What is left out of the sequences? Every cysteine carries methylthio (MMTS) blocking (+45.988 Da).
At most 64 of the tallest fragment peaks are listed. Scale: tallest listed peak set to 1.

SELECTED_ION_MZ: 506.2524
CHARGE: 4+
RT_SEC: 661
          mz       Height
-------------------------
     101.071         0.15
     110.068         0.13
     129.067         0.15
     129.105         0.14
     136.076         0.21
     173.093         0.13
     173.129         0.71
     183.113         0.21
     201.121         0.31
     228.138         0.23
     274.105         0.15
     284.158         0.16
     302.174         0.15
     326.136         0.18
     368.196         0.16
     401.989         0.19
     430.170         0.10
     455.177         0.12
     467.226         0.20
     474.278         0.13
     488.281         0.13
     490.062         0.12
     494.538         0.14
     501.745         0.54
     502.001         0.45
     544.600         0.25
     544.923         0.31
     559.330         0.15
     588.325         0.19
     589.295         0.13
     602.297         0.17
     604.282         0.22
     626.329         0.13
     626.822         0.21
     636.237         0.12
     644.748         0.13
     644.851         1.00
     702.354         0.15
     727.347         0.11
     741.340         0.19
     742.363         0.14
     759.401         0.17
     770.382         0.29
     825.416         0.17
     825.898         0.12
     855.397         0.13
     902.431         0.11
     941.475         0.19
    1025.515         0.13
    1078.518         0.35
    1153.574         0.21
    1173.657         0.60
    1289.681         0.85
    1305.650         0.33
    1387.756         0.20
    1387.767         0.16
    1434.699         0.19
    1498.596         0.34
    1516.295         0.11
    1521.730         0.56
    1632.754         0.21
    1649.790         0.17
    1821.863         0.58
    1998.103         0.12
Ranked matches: {"SLTAQSEGAVHSLHHYER": "99%"}
Elemental formula: C86H132N28O29
Calculated mass: 2020.9715 Da
Mass error: +4.4 ppm
Share of listed intensity explained: 45%
Bond coverage: 12 of 17
Protein's organism: Trypanosoma brucei
Peaks accounted for: {"101.07": "imm Q", "129.07": "internal GA", "136.08": "imm Y", "173.09": "internal TA", "173.13": "a2", "183.11": "b2-H2O", "201.12": "b2", "274.11": "internal SEG", "284.16": "b3-H2O", "302.17": "b3", "430.17": "internal HYE", "467.23": "y3", "501.75": "prec-H2O⁴⁺", "502.00": "prec-NH3⁴⁺", "589.30": "y9²⁺", "604.28": "y4", "741.34": "y5", "902.43": "y16-H2O²⁺", "941.48": "y7", "1078.52": "y8", "1305.65": "y11", "1434.70": "y12", "1521.73": "y13", "1632.75": "y14-NH3", "1649.79": "y14", "1821.86": "y16"}

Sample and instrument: The sample was prepared from Trypanosoma brucei. Sample details: strain: procyclic form; material: cells; genotype: N-terminal BioID2 fusion of TbUnc119 (3HA-BioID2-TbUnc119), cumate-inducible; treatment: proximity biotinylation bait: TbUnc119; extract: streptavidin affinity-purified biotinylated proteins, on-bead trypsin digest. The digestion used trypsin. Instrument = TripleTOF 5600.